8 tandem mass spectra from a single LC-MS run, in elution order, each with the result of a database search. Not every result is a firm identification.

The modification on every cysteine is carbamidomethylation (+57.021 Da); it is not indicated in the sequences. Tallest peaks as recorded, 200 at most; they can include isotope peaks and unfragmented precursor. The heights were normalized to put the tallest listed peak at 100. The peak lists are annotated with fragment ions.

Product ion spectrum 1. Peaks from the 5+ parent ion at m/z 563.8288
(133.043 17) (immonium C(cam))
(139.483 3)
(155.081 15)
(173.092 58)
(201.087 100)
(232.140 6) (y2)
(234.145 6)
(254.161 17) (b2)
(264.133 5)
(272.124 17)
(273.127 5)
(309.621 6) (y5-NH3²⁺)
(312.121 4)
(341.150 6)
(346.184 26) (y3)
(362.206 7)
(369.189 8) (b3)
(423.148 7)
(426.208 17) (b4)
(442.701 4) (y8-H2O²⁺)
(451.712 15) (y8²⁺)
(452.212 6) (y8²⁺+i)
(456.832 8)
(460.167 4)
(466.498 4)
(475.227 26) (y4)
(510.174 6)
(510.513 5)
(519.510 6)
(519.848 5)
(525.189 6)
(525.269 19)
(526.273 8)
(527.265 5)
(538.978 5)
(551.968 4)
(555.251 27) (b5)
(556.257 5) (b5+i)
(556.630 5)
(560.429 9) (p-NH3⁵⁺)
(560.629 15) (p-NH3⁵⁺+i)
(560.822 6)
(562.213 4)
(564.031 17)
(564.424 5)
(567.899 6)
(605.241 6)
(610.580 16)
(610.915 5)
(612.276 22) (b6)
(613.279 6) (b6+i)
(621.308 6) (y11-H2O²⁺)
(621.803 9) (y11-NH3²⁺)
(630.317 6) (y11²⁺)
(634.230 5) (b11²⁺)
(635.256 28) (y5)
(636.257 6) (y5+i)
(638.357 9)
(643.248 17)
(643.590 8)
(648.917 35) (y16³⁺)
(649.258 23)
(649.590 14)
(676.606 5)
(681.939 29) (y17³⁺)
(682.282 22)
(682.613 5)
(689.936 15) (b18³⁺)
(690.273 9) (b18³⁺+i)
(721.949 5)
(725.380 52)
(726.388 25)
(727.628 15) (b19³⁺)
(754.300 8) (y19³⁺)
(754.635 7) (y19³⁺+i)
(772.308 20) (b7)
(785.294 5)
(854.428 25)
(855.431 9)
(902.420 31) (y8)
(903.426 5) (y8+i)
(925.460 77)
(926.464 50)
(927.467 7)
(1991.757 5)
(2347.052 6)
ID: RPDGEGCVDENECQTKPGICENGR with a calcium ion in place of two protons (+37.947 Da) (unlocalised)
Certainty: probable, 90%

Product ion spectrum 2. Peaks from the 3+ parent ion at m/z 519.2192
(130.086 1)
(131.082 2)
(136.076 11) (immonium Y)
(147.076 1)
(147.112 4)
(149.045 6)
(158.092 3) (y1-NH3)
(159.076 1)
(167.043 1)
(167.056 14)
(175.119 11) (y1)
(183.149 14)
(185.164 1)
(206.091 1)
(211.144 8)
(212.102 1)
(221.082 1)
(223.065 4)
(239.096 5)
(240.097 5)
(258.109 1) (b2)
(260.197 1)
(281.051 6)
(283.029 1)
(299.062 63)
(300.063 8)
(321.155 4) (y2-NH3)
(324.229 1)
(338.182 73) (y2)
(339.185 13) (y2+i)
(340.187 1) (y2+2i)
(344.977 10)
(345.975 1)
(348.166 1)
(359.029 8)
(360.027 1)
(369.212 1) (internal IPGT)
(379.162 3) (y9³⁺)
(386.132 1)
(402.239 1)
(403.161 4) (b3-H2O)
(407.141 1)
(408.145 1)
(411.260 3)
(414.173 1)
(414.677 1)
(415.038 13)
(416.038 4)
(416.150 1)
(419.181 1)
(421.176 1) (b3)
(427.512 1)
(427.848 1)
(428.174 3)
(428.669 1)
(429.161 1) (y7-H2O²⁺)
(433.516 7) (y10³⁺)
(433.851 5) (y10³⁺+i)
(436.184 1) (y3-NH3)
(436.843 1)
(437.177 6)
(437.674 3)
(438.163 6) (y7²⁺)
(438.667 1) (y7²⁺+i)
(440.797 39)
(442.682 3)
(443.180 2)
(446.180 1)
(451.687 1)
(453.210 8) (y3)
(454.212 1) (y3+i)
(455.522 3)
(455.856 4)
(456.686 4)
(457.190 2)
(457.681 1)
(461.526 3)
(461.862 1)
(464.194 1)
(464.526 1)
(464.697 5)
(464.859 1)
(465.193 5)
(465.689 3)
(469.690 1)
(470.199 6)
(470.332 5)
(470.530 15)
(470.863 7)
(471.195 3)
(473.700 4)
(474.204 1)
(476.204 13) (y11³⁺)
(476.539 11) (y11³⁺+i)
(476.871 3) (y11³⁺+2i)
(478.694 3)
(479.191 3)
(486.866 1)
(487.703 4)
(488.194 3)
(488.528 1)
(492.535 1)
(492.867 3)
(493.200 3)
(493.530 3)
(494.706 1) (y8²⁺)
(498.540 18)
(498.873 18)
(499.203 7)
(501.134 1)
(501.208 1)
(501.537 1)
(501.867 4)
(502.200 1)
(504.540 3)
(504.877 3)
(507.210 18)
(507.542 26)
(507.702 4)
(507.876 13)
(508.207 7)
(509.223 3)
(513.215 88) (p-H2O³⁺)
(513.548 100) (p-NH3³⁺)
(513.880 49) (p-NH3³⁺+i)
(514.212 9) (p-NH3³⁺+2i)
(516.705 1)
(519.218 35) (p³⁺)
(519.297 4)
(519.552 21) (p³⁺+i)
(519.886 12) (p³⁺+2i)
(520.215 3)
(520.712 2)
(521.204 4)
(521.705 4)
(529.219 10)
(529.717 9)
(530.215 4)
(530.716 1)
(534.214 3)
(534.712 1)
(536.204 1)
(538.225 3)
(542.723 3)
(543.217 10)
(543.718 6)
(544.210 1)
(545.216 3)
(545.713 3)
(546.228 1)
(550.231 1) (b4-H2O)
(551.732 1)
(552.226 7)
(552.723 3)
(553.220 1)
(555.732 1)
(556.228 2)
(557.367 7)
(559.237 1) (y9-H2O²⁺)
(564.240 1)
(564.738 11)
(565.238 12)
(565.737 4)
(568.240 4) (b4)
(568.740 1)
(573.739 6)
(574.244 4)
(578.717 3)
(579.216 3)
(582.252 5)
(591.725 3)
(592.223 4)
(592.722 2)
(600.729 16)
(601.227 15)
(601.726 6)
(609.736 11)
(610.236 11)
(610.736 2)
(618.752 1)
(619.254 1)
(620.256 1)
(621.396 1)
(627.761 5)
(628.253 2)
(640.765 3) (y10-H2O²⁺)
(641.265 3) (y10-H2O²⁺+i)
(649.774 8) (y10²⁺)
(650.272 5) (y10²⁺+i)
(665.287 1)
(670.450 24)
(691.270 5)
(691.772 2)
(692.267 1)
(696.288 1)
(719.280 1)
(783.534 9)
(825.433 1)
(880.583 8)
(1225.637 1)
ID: EQYFIPGTEDYR and a calcium ion in place of two protons (+37.947 Da), position not fixed by the fragments
Certainty: probable, 90%

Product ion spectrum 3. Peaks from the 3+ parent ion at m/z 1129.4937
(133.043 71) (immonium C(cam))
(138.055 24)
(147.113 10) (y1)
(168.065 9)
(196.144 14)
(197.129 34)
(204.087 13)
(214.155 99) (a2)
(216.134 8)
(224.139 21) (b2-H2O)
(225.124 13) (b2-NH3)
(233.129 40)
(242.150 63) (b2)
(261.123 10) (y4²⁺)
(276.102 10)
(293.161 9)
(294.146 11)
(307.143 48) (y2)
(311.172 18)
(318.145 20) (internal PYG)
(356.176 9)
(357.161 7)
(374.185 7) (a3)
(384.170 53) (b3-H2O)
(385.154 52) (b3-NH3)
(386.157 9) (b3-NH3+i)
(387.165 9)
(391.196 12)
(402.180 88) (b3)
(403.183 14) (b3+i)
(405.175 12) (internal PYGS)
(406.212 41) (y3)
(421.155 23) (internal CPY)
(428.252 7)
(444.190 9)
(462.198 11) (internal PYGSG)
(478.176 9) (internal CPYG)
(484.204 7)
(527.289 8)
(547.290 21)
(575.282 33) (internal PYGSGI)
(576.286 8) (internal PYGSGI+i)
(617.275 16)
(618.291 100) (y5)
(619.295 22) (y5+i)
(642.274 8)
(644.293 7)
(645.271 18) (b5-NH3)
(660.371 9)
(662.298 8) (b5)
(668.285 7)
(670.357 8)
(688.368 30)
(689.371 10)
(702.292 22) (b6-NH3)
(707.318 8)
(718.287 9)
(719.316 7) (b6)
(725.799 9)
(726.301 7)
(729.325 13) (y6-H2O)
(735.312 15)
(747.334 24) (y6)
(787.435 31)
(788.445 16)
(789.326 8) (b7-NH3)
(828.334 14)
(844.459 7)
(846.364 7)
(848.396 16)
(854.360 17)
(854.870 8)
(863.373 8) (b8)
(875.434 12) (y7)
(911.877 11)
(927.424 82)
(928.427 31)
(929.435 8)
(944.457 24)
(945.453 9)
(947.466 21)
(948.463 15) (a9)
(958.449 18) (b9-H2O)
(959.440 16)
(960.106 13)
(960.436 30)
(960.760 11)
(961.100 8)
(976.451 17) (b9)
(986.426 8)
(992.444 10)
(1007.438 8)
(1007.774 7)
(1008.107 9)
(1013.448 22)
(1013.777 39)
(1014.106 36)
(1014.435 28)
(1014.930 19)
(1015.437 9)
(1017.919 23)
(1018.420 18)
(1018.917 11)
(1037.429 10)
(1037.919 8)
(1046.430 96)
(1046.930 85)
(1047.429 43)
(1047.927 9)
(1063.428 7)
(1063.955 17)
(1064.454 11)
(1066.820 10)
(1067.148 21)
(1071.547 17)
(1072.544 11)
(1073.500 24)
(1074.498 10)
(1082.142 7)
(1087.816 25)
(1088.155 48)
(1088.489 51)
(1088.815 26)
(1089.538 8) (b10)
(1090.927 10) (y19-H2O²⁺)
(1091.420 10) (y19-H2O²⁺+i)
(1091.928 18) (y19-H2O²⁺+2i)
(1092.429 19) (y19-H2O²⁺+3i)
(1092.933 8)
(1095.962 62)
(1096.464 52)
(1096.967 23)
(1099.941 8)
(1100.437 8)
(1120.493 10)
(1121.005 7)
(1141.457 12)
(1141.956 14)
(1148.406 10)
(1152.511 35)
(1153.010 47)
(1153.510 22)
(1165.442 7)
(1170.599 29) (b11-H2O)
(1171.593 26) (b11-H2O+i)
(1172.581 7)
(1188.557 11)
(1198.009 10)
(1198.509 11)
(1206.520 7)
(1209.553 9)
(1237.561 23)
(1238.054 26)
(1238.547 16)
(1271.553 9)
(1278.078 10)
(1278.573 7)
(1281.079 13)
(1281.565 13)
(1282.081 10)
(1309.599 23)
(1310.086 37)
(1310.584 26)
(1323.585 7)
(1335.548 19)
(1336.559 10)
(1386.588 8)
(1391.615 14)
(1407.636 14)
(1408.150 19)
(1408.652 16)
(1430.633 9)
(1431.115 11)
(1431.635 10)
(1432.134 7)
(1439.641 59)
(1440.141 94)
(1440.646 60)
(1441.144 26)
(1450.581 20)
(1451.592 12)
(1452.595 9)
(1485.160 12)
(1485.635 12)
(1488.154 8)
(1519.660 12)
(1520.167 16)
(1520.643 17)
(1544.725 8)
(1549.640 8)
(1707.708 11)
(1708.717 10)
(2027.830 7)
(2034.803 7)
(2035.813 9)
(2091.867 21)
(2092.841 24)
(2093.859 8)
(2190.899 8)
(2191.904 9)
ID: QICPYGSGIIVGP[+15.9949]DDSAVDM[+15.9949]DECKEPDVCK
Certainty: outside chance, 30%
Other candidates: other - favoured, 70%

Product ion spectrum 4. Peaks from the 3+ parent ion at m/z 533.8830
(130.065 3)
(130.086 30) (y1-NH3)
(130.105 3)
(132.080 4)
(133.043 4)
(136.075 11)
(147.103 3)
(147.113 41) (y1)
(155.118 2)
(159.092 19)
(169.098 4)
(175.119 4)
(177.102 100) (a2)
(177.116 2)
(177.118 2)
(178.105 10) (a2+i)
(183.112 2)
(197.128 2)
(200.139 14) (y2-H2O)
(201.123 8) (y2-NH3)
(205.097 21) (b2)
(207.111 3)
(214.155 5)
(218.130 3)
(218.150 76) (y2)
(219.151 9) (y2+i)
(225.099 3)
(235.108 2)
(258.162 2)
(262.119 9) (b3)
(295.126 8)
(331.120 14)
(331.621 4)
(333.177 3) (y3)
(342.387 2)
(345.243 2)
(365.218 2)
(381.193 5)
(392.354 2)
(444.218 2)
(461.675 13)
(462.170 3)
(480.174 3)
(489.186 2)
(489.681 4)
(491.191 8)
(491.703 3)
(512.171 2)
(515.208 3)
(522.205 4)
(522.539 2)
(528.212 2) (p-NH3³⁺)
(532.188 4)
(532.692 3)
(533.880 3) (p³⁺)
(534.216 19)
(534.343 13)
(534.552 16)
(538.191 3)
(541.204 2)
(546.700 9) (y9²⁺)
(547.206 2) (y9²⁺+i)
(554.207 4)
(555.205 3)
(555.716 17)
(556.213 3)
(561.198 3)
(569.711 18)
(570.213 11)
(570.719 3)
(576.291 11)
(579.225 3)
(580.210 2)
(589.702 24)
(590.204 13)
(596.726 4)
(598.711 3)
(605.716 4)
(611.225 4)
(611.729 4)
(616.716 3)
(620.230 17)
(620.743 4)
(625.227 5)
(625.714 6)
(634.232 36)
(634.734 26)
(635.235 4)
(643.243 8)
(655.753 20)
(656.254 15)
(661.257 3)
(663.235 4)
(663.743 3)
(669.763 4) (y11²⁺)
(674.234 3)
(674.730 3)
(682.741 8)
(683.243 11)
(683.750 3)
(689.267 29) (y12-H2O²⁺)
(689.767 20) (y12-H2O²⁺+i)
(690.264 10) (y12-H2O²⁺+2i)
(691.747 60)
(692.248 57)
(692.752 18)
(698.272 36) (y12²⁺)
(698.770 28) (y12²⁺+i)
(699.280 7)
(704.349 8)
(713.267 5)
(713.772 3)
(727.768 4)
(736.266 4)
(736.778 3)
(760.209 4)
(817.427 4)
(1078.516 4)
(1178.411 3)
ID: GFGFVDFNSEEDAK, carrying a potassium ion in place of a proton (+37.956 Da) at an undetermined site
Certainty: outside chance, 35%
Other candidates: other - favoured, 65%

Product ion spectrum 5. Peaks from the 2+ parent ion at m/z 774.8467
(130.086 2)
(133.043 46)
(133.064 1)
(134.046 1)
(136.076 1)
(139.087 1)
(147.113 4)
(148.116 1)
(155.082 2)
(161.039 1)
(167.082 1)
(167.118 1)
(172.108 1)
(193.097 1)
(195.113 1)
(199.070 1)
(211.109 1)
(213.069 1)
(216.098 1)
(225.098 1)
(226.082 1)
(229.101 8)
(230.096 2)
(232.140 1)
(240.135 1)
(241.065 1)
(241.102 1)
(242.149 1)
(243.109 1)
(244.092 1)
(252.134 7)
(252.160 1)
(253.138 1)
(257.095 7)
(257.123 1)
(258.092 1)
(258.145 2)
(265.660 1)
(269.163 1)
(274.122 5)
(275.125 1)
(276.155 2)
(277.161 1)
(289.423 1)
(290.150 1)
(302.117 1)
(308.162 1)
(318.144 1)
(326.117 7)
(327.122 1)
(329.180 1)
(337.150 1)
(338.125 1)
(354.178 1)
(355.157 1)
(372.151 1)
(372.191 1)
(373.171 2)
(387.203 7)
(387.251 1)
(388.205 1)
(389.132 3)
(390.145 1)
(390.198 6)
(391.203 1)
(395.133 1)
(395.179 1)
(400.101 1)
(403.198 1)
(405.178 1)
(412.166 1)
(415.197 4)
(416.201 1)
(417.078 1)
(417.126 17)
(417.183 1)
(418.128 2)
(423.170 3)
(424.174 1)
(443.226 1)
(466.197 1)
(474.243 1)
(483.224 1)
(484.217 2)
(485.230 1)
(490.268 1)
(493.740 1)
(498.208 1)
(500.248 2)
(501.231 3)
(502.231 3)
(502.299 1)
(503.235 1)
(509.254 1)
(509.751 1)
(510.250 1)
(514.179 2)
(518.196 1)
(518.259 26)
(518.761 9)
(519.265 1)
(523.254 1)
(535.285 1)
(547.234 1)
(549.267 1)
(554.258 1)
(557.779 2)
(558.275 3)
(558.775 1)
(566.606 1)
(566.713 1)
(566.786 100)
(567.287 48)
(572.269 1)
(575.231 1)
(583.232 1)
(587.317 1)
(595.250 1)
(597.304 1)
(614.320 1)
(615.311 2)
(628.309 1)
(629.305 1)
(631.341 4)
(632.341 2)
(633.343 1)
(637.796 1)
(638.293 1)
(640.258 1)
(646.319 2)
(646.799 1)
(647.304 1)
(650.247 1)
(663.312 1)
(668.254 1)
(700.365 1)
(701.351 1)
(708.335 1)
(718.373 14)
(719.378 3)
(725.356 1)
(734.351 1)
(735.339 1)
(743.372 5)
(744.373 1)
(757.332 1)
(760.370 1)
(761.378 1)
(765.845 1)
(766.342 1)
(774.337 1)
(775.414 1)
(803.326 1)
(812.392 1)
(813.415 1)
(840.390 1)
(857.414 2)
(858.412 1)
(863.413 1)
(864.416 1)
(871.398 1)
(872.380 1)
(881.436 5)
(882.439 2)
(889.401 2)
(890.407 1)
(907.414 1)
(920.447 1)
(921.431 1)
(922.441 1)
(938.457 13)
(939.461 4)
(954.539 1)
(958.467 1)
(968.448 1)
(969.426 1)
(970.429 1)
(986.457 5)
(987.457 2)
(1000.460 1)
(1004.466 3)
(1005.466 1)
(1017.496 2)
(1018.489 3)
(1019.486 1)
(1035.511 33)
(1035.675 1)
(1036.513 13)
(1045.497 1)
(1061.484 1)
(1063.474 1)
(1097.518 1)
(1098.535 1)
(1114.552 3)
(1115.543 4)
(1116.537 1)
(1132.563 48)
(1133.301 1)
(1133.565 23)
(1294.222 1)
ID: unidentified

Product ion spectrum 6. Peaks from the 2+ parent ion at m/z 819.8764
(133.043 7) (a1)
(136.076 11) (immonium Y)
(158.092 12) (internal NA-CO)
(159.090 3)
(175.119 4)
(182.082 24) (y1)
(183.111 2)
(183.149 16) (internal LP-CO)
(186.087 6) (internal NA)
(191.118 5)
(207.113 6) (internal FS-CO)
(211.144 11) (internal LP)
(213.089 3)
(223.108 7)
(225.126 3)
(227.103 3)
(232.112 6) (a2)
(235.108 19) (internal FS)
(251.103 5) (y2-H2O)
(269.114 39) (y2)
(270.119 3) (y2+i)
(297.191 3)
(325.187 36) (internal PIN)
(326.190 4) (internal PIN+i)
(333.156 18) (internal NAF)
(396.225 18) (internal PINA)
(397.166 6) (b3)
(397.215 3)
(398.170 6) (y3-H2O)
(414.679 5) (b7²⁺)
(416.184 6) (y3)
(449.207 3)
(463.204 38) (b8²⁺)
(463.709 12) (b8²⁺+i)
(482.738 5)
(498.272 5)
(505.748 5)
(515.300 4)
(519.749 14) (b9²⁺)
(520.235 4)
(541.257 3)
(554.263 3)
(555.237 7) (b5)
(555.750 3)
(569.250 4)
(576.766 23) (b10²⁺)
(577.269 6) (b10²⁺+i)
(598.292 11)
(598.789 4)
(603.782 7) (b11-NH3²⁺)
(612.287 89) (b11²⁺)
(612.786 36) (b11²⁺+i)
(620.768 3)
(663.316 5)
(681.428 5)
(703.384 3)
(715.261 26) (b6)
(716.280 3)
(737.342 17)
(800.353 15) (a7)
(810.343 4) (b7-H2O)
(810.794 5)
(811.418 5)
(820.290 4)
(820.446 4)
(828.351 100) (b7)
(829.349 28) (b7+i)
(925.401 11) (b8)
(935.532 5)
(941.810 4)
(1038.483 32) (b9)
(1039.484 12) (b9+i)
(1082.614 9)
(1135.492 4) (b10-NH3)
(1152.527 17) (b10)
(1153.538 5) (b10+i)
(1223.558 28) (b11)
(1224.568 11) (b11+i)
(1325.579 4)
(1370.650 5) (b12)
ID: CVHGTCLPINAFSY
Certainty: secure, 99%

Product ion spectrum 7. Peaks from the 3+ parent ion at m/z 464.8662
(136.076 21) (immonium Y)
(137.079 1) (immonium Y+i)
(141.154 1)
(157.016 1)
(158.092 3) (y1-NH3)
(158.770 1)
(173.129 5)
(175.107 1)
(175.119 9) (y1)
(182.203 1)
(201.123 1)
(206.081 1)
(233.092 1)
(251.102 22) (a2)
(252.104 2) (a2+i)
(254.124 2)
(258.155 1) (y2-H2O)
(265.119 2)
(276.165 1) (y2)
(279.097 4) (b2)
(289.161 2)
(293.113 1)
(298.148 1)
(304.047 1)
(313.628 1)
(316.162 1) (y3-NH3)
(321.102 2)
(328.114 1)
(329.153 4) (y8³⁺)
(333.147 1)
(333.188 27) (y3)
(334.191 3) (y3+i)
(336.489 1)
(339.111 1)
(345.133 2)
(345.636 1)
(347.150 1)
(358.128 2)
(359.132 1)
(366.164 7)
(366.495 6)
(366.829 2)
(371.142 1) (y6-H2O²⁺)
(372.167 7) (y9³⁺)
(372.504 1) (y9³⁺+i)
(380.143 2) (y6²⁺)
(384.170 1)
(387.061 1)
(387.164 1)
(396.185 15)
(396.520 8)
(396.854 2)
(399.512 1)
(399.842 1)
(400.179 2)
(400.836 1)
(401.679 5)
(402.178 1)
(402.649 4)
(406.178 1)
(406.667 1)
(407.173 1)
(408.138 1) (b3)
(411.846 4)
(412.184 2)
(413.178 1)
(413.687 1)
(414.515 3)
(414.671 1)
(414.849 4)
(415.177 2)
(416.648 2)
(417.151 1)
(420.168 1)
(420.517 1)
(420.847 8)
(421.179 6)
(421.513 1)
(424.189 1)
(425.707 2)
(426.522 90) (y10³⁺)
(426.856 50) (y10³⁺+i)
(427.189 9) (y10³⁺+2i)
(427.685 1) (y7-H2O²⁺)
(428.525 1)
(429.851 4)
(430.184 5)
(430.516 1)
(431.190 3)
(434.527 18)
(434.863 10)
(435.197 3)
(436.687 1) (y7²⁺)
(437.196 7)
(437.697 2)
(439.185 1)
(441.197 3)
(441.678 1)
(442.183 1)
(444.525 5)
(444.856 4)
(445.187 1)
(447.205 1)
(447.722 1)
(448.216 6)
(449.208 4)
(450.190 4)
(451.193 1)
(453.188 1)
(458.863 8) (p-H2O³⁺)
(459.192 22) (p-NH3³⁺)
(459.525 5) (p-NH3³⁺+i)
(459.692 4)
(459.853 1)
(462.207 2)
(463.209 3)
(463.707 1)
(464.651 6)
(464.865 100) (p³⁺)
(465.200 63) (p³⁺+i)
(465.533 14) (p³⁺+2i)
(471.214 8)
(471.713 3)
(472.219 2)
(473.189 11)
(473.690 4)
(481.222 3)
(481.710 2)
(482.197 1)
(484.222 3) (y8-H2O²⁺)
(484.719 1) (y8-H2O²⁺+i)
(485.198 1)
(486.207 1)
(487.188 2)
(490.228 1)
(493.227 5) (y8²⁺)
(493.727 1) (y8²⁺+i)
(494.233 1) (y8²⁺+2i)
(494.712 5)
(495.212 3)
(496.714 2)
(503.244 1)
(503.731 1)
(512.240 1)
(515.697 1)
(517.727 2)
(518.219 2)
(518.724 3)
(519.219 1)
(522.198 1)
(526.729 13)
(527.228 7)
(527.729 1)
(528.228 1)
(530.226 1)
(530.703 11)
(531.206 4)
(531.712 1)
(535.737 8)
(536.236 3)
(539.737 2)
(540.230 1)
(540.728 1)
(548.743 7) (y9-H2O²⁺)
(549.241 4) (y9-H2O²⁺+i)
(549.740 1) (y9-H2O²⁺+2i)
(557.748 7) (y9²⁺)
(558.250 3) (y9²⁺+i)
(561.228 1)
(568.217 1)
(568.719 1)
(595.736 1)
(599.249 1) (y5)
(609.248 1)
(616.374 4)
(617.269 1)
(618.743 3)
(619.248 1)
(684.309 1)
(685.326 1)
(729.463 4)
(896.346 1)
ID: DYELLCLDGTR and a potassium ion in place of a proton (+37.956 Da), position not fixed by the fragments
Certainty: probable, 90%

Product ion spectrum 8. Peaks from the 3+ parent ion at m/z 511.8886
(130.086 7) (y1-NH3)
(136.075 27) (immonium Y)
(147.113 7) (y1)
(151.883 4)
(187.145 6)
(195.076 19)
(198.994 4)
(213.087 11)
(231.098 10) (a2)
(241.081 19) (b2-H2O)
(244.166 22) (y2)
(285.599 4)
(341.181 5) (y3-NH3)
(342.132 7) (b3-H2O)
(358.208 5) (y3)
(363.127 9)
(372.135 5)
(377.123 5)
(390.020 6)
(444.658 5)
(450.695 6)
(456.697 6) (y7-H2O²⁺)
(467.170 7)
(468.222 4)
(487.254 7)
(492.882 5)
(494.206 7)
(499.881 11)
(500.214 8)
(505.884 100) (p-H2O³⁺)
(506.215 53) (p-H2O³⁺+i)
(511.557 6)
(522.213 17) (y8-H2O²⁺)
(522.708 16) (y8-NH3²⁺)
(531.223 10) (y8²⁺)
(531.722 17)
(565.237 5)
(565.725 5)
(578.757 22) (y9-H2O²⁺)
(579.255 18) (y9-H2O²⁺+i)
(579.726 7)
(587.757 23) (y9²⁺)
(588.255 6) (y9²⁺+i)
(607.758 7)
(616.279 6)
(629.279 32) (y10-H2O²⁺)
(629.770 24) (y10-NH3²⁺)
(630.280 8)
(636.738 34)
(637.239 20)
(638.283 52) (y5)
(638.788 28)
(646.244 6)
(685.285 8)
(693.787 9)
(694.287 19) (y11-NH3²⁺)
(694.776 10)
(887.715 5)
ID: EETLMEYLENPK plus a calcium ion in place of two protons (+37.947 Da), site not determined
Certainty: probable, 90%

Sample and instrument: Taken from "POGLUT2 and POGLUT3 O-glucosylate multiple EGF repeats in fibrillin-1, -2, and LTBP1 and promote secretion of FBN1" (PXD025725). Derived from Homo sapiens. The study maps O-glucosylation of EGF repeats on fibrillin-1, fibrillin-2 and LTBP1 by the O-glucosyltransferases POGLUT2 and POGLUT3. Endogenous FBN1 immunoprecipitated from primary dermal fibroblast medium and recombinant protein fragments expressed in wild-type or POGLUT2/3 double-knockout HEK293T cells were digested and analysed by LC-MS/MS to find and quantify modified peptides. The sample: strain: HEK293T; material: recombinant protein purified from conditioned medium; genotype: wild type; protein: FBN1 C-terminal fragment. Peptides were generated by digestion with trypsin. The mass spectrometer used was Q Exactive, with HCD as the fragmentation method.